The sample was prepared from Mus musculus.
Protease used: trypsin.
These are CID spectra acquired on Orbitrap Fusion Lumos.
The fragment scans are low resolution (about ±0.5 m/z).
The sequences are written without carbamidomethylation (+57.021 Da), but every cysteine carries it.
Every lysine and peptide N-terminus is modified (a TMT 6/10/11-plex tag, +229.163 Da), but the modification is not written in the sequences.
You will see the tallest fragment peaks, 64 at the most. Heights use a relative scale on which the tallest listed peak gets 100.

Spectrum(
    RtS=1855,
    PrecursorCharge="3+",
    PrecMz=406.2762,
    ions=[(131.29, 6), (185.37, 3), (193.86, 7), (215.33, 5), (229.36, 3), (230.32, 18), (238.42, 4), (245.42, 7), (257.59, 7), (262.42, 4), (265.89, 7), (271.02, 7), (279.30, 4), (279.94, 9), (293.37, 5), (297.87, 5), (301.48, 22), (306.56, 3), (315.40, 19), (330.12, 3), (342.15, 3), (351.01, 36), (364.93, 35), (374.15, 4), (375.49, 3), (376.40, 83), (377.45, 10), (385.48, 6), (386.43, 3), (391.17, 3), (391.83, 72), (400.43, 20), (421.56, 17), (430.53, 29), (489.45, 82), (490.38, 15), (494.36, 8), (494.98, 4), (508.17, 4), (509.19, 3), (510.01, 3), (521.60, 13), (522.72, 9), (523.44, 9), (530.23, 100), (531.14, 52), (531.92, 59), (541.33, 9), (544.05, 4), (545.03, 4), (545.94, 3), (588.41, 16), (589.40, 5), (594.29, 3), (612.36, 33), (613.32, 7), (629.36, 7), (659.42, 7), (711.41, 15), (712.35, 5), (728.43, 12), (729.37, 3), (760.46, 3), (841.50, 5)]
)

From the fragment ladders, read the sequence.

The precursor at m/z 406.2762 with charge 3+ has a neutral mass of 1215.807 Da.

The y ions, taken from the C-terminus, build up from water plus a proton (19.018):
y1 376.40: +357.38 = K(+229.16)
y2 489.45: +113.05 = L/I
y3 588.41: +98.96 = V
y4 659.42: +71.01 = A
y5 760.46: +101.04 = T
How far from the last y ion to MH+? 456.35 = maybe A + R, or L/I + N, or Q + V, after taking off the terminal +229.16; order not shown

b ions read from the N-terminal end; the starting point is a proton (1.007):
b? 629.36: +628.35 = a gap of unknown composition
b? 728.43: +99.07 = V
b? 841.50: +113.07 = L/I
Last b -> MH+ - H2O (whole peptide): 357.30 = K(+229.16)

These singly charged ions give only part of the sequence: [gap 456.35]TAVLK. Mass does not tell L from I, so L stands for either.

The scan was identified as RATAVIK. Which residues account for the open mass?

The gap of 456.35 is [TMT6plex]-RA, calculated 456.301.
The peptide's calculated mass is 1215.807 Da.

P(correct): 0.99
Matched peaks: 530.23: a3 | 376.40: y1 | 489.45: y2 | 364.93: b5++ | 400.43: precursor-H2O+++ | 315.40: b4++ | 421.56: b6++ | 588.41: y3 | 490.38: y2 isotope | 728.43: b5 | 377.45: y1 isotope | 279.94: b3++ | 541.33: b3-NH3 | 659.42: y4 | 629.36: b4 | 841.50: b6 | 589.40: y3 isotope | 729.37: b5 isotope | 760.46: y5